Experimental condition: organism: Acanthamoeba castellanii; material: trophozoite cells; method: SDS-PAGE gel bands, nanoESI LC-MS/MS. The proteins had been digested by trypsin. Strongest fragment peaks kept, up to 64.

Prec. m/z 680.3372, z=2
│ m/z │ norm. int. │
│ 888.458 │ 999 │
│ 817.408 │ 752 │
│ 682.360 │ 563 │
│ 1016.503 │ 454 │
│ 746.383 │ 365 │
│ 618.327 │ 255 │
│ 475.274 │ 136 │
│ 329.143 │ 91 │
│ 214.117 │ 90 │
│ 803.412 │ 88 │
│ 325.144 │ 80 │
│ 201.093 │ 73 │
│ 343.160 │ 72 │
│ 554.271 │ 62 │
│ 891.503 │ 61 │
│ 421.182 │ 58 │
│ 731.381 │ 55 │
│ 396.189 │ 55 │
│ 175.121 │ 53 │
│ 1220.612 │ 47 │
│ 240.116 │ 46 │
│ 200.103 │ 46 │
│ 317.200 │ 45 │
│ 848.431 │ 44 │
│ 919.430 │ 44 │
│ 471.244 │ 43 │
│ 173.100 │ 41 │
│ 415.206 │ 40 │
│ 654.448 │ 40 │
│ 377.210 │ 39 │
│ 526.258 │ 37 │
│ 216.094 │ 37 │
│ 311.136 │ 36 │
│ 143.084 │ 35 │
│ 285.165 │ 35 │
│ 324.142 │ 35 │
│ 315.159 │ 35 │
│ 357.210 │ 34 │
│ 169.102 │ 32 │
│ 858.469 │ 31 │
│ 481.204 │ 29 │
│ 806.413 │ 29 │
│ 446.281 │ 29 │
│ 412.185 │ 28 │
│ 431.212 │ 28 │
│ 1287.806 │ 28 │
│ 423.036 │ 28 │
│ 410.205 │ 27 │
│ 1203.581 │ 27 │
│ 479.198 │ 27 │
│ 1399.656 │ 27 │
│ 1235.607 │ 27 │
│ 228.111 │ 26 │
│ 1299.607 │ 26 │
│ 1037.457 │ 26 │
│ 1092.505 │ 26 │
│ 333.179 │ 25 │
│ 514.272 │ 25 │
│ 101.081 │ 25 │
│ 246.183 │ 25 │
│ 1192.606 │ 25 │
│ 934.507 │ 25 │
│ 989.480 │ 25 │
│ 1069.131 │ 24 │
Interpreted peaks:
143.084,b(2)
175.121,y(1)
200.103,int. QA
214.117,b(3)
311.136,int. AEQ-H2O
329.143,int. AEQ
343.160,b(4)
746.383,y(7)
817.408,y(8)
888.458,y(9)
1016.503,y(10)
Proposed peptide: AAAEQAAAEATQAR selected as M+1 99%
Mods: none
Chemical formula: C54H91N19O22
Bonds covered: 7 of 13
Neutral mass: 1358.660 Da (M+1 peak)
Order taken from the database: A8-A13